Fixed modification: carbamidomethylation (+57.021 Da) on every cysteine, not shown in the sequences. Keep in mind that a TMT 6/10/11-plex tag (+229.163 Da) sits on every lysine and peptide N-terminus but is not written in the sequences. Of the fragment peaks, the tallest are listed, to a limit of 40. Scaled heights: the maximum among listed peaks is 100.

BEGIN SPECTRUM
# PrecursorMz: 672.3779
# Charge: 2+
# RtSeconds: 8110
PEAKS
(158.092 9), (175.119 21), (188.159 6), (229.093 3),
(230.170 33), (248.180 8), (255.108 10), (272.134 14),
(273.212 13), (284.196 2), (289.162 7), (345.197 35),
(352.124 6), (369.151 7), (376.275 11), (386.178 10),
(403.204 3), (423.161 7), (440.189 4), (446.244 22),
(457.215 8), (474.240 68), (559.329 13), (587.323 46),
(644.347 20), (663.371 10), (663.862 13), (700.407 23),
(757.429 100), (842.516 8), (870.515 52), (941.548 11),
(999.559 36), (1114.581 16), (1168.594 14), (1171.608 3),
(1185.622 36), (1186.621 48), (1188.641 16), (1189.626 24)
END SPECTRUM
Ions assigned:
mz,ion
175.119,y1 +R
289.162,y2 +N
403.204,y3 +N
644.347,y6 +GIA
999.559,y9 +EIL
345.197,b1 +D
474.240,b2 +E
587.323,b3 +I
700.407,b4 +L
757.429,b5 +G
870.515,b6 +I
941.548,b7 +A
158.092,y1-NH3
272.134,y2-NH3
386.178,y3-NH3
457.215,y4-NH3
446.244,a2
559.329,a3
842.516,a6
663.371,precursor-H2O²⁺
663.862,precursor-NH3²⁺
229.093,int NN
284.196,int ILG
230.170,whole tag
Best match: DEILGIANNR (0.99)
Chemical formula: C54[13C]4H99N16[15N]O19; Monoisotopic mass: 1342.7408 Da; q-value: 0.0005; Protein match: Fermitin family homolog 3 (FERMT3, Q86UX7); Protein positions: 568-577; Taxon: Homo sapiens; Order taken from the database: none

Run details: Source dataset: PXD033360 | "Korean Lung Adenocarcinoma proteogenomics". The specimen is from Homo sapiens. Protein cleavage by trypsin. Fragmentation by HCD; spectra measured on Q Exactive.